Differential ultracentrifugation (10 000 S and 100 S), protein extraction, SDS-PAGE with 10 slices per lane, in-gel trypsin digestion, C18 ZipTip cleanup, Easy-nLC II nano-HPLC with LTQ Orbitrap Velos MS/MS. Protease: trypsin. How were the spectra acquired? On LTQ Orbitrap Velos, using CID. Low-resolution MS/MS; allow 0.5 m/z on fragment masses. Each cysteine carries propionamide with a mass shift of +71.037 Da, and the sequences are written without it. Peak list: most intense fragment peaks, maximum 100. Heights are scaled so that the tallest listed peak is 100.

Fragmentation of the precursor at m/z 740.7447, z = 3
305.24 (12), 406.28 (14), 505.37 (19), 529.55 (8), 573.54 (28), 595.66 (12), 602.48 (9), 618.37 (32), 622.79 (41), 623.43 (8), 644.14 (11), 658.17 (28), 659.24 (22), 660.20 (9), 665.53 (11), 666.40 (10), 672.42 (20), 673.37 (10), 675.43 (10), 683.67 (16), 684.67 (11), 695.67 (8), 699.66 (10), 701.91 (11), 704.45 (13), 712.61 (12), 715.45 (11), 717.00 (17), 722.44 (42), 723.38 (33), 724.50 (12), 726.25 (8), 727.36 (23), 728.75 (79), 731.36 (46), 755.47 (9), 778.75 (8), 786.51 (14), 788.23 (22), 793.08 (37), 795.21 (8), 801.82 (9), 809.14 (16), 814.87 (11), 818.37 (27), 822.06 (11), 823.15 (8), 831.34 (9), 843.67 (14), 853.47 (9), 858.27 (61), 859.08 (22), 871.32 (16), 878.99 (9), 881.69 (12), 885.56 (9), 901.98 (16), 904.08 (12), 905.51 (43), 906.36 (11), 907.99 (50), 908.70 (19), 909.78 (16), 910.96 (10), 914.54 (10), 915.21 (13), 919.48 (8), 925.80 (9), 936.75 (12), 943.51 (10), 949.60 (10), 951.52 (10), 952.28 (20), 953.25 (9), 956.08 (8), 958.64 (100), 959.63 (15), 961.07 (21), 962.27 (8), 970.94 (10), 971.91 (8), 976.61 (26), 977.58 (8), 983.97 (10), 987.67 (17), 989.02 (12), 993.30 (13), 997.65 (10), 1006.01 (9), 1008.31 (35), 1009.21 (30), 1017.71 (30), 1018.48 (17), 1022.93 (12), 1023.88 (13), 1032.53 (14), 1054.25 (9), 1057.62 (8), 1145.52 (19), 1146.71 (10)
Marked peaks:
305.24	y3 +SAK
406.28	y4 +T
505.37	y5 +V
618.37	y6 +I
731.36	y7 +L
818.37	y8 +S
905.51	y9 +S
976.61	y10 +A
717.00	y14^2+
997.65	y19^2+
1054.25	y20^2+ +I
788.23	b7
1032.53	b9 +PF
1145.52	b10 +L
622.79	b11^2+ +V
701.91	b13^2+ +AS
801.82	b15^2+ +SL
858.27	b16^2+ +I
907.99	b17^2+ +V
958.64	b18^2+ +T
793.08	b15-18^2+
906.36	y9 13C
977.58	y10 13C
1146.71	b10 13C
Call: LIDM(ox)GIEPFLVASSLIVTSAK, 99%
Calculated mass: 2219.2123 Da | Backbone bonds with an ion: 13 of 20 | Precursor neutral mass: 2219.212 Da